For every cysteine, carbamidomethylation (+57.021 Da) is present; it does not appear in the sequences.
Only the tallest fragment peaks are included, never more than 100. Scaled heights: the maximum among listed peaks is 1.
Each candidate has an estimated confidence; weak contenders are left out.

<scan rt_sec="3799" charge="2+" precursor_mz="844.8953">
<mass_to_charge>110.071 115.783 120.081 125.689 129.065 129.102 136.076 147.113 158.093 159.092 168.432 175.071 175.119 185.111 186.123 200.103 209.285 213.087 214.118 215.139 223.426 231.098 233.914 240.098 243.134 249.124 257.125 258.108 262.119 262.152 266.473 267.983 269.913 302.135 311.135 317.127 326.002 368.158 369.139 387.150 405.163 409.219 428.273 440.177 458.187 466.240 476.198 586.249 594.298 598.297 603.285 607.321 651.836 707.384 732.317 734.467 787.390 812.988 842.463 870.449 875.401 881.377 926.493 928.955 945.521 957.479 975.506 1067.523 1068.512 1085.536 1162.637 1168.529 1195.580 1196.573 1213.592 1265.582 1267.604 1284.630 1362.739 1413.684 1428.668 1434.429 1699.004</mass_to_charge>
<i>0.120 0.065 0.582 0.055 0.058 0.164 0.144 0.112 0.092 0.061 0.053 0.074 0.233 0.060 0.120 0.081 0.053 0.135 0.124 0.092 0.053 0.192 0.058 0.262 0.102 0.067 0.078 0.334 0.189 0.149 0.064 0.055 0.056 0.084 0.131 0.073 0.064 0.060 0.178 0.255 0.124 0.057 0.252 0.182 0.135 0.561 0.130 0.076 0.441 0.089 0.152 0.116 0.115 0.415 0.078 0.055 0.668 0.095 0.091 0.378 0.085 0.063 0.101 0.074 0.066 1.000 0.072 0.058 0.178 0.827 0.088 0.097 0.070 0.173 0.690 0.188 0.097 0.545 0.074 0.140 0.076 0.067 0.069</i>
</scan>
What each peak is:
y8	957.479
y9	1085.536
y10	1213.592
Imm-F	120.081
y4	466.240
y11	1284.630
y5	594.298
y6	707.384
y7	870.449
b3-H2O	258.108
b4-H2O	387.150
y1	175.119
internal TE	231.098
y9-NH3	1068.512
y10-NH3	1196.573
y2	262.152
Imm-Y	136.076
y12	1413.684
internal TE-H2O	213.087
b5-H2O	458.187
b5	476.198
b4	405.163
y11-NH3	1267.604
y1-NH3	158.093
y10-H2O^2+	598.297
internal TEA	302.135
internal AQ	200.103
internal QQ	257.125
b7	732.317
b6-H2O	586.249
b2	175.071
y10-H2O	1195.580
y9-H2O	1067.523
y3	409.219
Sequence: SSTEAQQSYLQGFSR (prob. 0.99)
Modifications: none
Elemental formula: C71H109N21O27
Precursor mass error: -2.4 ppm
Backbone bonds with an ion: 13 of 14
Order not shown by the fragments: none

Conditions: Sample conditions: organism: Glycine max; material: soybean protein isolate; extract: alkaline extraction, acid precipitation, soluble at pH 7.2, ultrafiltration 3 kDa. The digest was prepared with trypsin. Acquisition details: instrument Orbitrap Exploris 480, fragmentation HCD.